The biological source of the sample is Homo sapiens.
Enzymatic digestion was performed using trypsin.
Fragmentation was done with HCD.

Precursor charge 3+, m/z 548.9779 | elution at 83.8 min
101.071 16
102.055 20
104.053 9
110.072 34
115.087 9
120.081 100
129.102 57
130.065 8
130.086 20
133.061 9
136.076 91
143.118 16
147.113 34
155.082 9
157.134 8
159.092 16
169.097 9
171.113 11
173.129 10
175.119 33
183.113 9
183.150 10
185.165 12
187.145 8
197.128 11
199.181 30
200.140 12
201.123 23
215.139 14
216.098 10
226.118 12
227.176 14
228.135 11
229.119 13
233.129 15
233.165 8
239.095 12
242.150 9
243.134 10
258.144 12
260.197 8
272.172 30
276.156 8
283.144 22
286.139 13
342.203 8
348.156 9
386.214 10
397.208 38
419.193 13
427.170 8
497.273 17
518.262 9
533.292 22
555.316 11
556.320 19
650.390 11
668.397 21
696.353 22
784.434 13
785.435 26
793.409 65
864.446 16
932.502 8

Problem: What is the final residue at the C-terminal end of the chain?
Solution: Lysine (K).

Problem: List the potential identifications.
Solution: LIDLGVGLAPYSAVEK
How sure: 0.99

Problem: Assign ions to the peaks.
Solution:
147.113  y1
276.156  y2
533.292  y5
696.353  y6
793.409  y7
397.208  y7++
864.446  y8
227.176  b2
342.203  b3
668.397  b7
129.102  y1-H2O
130.086  y1-NH3
258.144  y2-H2O
650.390  b7-H2O
199.181  a2
242.150  int GLA
286.139  int DLG
348.156  int PYS
419.193  int APYS
518.262  int PYSAV
102.055  immonium E
136.076  immonium Y

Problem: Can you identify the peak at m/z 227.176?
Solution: m/z 227.176 = b2; the first 2 residues (LI), charge 1+.

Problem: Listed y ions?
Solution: y1, y2, y5, y6, y7 and y8.

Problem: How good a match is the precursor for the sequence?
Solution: Calc. m/z 548.9784, error -0.9 ppm.

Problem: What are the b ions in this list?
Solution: b2, b3 and b7.